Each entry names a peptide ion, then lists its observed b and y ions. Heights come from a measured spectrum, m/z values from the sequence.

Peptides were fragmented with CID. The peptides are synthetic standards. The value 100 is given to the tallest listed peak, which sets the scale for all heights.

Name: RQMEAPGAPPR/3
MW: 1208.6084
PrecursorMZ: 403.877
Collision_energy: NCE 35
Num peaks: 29
143.087 1 b2++
175.119 1 y1+
185.116 1 y3++
220.634 1 y4++
249.145 1 y5++
272.172 1 y2+
273.129 2 b4++
285.167 1 b2+
297.672 100 y6++
308.647 8 b5++
333.190 3 y7++
357.174 6 b6++
369.224 16 y3+
385.684 11 b7++
397.711 17 y8++
416.207 2 b3+
421.203 34 b8++
440.262 3 y4+
469.729 1 b9++
497.283 7 y5+
518.256 1 b10++
527.261 1 y10++
545.250 5 b4+
594.336 7 y6+
616.287 39 b5+
665.373 1 y7+
713.340 1 b6+
770.361 1 b7+
841.398 1 b8+

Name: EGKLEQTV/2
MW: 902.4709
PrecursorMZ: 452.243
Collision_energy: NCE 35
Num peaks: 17
187.071 1 b2+
219.134 100 y2+
279.150 1 b5++
315.166 7 b3+
343.179 1 b6++
347.193 60 y3+
359.211 2 y6++
387.721 1 y7++
393.703 57 b7++
428.250 8 b4+
476.235 13 y4+
557.293 19 b5+
589.319 15 y5+
685.352 34 b6+
717.414 3 y6+
774.436 1 y7+
786.399 34 b7+

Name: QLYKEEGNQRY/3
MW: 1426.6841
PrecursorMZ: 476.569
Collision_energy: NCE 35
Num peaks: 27
182.081 6 y1+
233.624 2 y3++
242.150 5 b2+
267.158 1 b4++
290.646 9 y4++
319.156 15 y5++
331.679 1 b5++
338.182 10 y2+
383.678 4 y6++
396.200 14 b6++
405.213 1 b3+
424.711 1 b7++
448.199 10 y7++
466.241 27 y3+
481.733 1 b8++
512.246 52 y8++
533.308 1 b4+
580.284 12 y4+
593.778 100 y9++
623.812 2 b10++
637.305 23 y5+
650.320 6 y10++
662.351 1 b5+
766.348 2 y6+
791.393 1 b6+
895.390 1 y7+
962.458 1 b8+

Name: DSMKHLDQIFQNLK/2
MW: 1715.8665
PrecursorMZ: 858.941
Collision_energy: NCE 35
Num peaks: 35
260.197 3 y2+
334.107 2 b3+
374.240 8 y3+
414.189 1 b7++
445.758 1 y7++
462.202 3 b4+
478.219 1 b8++
502.298 9 y4+
503.272 5 y8++
534.761 1 b9++
599.261 6 b5+
608.295 3 b10++
628.343 42 y10++
649.367 39 y5+
672.324 2 b11++
692.391 19 y11++
712.345 41 b6+
729.346 17 b12++
757.911 13 y12++
762.451 13 y6+
785.888 36 b13++
801.427 71 y13++
827.372 100 b7+
890.509 74 y7+
955.430 11 b8+
1005.536 50 y8+
1068.514 28 b9+
1118.620 49 y9+
1215.583 16 b10+
1255.679 85 y10+
1343.641 12 b11+
1383.774 3 y11+
1457.684 6 b12+
1514.815 1 y12+
1570.768 3 b13+

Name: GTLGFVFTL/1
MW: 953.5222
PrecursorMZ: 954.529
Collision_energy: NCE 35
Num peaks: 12
272.160 1 b3+
329.182 1 b4+
380.218 3 y3+
476.250 8 b5+
479.286 6 y4+
575.319 39 b6+
626.355 4 y5+
683.376 6 y6+
722.387 56 b7+
796.460 21 y7+
823.435 100 b8+
897.508 1 y8+

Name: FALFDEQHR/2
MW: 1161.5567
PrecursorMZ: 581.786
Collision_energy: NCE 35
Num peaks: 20
175.119 3 y1+
219.113 22 b2+
285.143 1 y4++
312.178 8 y2+
332.197 14 b3+
342.657 3 y5++
416.191 19 y6++
440.236 10 y3+
472.733 100 y7++
479.265 3 b4+
508.251 28 y8++
569.279 28 y4+
594.292 5 b5+
684.306 59 y5+
723.335 2 b6+
831.374 75 y6+
851.393 3 b7+
944.458 26 y7+
988.452 7 b8+
1015.496 2 y8+

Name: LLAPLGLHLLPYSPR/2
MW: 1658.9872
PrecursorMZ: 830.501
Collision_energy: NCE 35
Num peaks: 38
272.172 1 y2+
298.213 1 b3+
359.204 3 y3+
395.265 1 b4+
408.261 1 b8++
423.248 1 y7++
491.777 2 y8++
508.349 1 b5+
521.345 1 b10++
522.267 2 y4+
548.319 2 y9++
565.371 5 b6+
576.830 3 y10++
619.320 76 y5+
633.372 3 y11++
651.403 1 b12++
678.455 6 b7+
681.898 100 y12++
694.919 1 b13++
717.417 48 y13++
732.404 26 y6+
743.445 1 b14++
773.959 6 y14++
815.514 14 b8+
845.488 18 y7+
928.598 19 b9+
982.547 33 y8+
1041.682 49 b10+
1095.631 7 y9+
1138.735 1 b11+
1152.652 12 y10+
1265.736 2 y11+
1301.798 3 b12+
1362.789 10 y12+
1388.830 2 b13+
1433.826 3 y13+
1485.883 1 b14+
1546.910 1 y14+

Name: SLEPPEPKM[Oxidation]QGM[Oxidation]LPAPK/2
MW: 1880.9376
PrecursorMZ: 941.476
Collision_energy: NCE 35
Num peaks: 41
315.203 1 y3+
330.166 1 b3+
412.255 4 y4+
427.219 1 b4+
439.735 1 b8++
502.749 1 y9++
513.252 1 b9++
524.271 1 b5+
525.340 1 y5+
566.796 1 y10++
577.282 1 b10++
615.323 1 y11++
653.314 4 b6+
672.375 1 y6+
679.310 1 b12++
728.370 1 y13++
729.396 1 y7+
735.852 4 b13++
750.367 1 b7+
776.897 100 y14++
784.378 1 b14++
819.897 2 b15++
841.418 2 y15++
857.455 1 y8+
868.423 2 b16++
878.462 2 b8+
897.960 1 y16++
1004.490 1 y9+
1025.497 1 b9+
1132.585 1 y10+
1153.556 1 b10+
1210.577 1 b11+
1229.638 11 y11+
1357.613 1 b12+
1358.681 1 y12+
1455.733 2 y13+
1470.697 4 b13+
1552.786 1 y14+
1567.750 1 b14+
1638.787 3 b15+
1681.829 1 y15+